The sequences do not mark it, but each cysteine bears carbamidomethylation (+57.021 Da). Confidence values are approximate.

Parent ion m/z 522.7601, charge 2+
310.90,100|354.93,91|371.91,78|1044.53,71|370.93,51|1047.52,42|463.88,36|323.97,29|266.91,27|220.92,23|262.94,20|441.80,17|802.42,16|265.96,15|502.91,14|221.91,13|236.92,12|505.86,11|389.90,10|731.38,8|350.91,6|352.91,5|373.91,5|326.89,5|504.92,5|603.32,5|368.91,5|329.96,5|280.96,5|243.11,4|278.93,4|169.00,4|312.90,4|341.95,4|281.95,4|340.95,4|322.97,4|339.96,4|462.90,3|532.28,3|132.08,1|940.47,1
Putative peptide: NQAQAGAAASR (prob. 0.90)
Modified residues: none | Calculated mass: 1043.5108 Da | Intensity explained: 5% | Bond coverage: 4 of 10
Fragment assignments: 243.11 = b2, 532.28 = y6, 603.32 = y7, 731.38 = y8, 802.42 = y9

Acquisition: Sample source (organism): Pseudomonas fluorescens. Sample details: material: cells; medium: BHI broth; time: 24 h growth; extract: whole-cell lysate, tryptic digest. Proteolytic enzyme: trypsin. The peptides were measured on TripleTOF 6600.